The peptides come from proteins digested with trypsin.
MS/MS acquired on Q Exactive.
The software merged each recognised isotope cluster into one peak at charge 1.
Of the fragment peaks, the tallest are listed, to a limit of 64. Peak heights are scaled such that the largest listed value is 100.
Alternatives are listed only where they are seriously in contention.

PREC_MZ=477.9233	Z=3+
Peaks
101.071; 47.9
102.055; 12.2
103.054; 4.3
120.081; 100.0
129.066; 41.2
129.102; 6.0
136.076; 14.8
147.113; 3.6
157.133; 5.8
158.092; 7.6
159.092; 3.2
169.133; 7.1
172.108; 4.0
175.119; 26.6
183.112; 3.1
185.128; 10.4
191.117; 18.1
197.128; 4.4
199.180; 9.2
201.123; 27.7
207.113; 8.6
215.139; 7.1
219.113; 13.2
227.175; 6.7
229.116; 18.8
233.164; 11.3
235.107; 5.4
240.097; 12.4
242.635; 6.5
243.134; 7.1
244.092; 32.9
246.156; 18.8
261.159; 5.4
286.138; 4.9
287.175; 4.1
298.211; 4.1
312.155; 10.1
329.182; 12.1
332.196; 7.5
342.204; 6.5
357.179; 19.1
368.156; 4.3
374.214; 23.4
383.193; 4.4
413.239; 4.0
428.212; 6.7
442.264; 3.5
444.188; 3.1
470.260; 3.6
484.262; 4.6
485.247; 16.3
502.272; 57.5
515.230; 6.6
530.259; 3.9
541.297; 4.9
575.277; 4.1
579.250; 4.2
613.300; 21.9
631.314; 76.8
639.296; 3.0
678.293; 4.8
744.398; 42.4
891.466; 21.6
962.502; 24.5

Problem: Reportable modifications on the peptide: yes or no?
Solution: Modifications to report: none.

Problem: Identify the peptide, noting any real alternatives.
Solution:
1. GADLIAFLEQQAR (confidence 99%)

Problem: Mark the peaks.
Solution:
101.07 → a2
102.06 → imm E
120.08 → imm F
129.07 → b2
157.13 → internal IA-CO
158.09 → y1-NH3
175.12 → y1
185.13 → internal IA
191.12 → internal AF-CO
199.18 → internal LI-CO
201.12 → internal DL-CO
215.14 → internal LE-CO
219.11 → internal AF
227.18 → internal LI
229.12 → internal DL
233.16 → internal FL-CO
243.13 → internal LE
244.09 → b3
246.16 → y2
261.16 → internal FL
298.21 → internal LIA
329.18 → a4
332.20 → internal IAF
342.20 → internal DLI
357.18 → b4
374.21 → y3
413.24 → internal ADLI
442.26 → a5
470.26 → b5
484.26 → y4-H2O
485.25 → y4-NH3
502.27 → y4
541.30 → b6
613.30 → y5-H2O
631.31 → y5
744.40 → y6
891.47 → y7
962.50 → y8

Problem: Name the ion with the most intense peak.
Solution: Identity of m/z 120.081: imm F - the immonium ion of phenylalanine.

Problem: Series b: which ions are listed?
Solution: b2, b3, b4, b5 and b6.

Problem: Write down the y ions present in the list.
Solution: y1, y2, y3, y4, y5, y6, y7 and y8.

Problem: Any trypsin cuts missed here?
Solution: The peptide contains none.